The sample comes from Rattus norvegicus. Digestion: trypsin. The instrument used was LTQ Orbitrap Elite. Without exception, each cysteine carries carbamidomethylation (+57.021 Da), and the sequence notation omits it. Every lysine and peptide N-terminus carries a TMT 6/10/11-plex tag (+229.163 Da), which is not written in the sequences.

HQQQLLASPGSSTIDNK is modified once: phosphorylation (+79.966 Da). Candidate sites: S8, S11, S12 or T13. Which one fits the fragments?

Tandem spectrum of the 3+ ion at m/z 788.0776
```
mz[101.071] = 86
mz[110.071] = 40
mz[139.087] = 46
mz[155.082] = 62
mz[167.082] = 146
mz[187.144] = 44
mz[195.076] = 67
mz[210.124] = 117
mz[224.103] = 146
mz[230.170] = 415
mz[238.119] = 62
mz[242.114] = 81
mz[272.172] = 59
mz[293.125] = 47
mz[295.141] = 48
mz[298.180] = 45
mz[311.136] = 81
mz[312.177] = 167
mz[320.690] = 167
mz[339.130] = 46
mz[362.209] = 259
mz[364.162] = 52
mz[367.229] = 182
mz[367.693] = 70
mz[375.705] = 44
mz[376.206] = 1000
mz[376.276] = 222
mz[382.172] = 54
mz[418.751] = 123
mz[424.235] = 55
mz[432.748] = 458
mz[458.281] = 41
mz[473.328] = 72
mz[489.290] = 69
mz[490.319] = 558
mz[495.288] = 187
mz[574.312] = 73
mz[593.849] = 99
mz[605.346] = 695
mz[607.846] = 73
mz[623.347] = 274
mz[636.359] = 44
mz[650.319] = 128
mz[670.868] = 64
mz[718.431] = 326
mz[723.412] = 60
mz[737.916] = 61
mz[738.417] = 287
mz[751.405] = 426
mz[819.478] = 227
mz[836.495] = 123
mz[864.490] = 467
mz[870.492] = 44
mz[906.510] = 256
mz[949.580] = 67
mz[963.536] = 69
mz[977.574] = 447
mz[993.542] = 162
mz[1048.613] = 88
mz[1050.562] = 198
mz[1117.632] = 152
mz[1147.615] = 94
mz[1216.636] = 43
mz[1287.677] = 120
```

It is S8, and not S11, that fits y7+ at 993.542, y8+ at 1050.562 and y9+ at 1147.615. y6+ at 906.510, y7+ at 993.542 and y8+ at 1050.562 can be matched with the modification on S8, but not with it on S12. S8, not T13, is consistent with y5+ at 819.478, y6+ at 906.510 and y8+ at 1050.562. The residue carrying it is S8: HQQQLLAS[+79.9663]PGSSTIDNK.

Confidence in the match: 99%
Fragment annotation: y1+ +K = 376.276, y2+ +N = 490.319, y3+ +D = 605.346, y4+ +I = 718.431, y5+ +T = 819.478, y6+ +S = 906.510, y7+ +S = 993.542, y8+ +G = 1050.562, y9+ +P = 1147.615, y9++ = 574.312, b1+ +H = 367.229, b2+ +Q = 495.288, b3+ +Q = 623.347, b3++ = 312.177, b4+ +Q = 751.405, b4++ = 376.206, b5+ +L = 864.490, b5++ = 432.748, b6+ +L = 977.574, b6++ = 489.290, b7+ +A = 1048.613, y10-H3PO4+ = 1216.636, y11-H3PO4+ = 1287.677, b4-NH3++ = 367.693, b5-NH3++ = 424.235, b8-H3PO4+ = 1117.632, b9-H3PO4++ = 607.846, b10-H3PO4++ = 636.359, a4+ = 723.412, a5+ = 836.495, a6+ = 949.580, int PG = 155.082, int PGS-H2O = 224.103, int PGS = 242.114, imm. Q = 101.071, imm. H = 110.071, cleaved tag = 230.170